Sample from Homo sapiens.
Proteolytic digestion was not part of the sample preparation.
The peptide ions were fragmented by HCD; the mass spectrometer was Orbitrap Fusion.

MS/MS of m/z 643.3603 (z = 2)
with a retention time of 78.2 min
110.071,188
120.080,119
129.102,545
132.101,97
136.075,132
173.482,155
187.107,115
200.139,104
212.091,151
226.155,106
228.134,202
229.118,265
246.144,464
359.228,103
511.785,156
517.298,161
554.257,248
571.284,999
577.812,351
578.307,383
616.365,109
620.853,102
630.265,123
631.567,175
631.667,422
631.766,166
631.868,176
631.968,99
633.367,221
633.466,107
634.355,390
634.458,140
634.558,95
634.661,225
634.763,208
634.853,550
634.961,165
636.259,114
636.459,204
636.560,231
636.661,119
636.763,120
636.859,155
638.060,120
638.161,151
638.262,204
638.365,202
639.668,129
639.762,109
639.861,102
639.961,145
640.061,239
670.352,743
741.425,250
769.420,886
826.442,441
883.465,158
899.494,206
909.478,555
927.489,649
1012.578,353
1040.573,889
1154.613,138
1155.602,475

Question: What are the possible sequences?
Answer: RLGEDVVGTLNL
Chance of being right: 99%

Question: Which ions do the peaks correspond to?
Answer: {"y1": 132.10, "y2-18": 228.13, "y2-17": 229.12, "y2": 246.14, "y3": 359.23, "b10-18^2+": 511.79, "y5": 517.30, "b5-17": 554.26, "b5": 571.28, "b11^2+": 577.81, "y6": 616.37, "precursor-18^2+": 634.36, "b6": 670.35, "a7": 741.43, "b7": 769.42, "b8": 826.44, "a9": 899.49, "b9-18": 909.48, "b9": 927.49, "a10": 1012.58, "b10": 1040.57, "b11": 1154.61}

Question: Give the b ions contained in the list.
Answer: b5, b6, b7, b8, b9, b10 and b11.

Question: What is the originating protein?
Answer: RAB6A-GEF complex partner protein 2 (RGP1, Q92546), residues 234 to 245.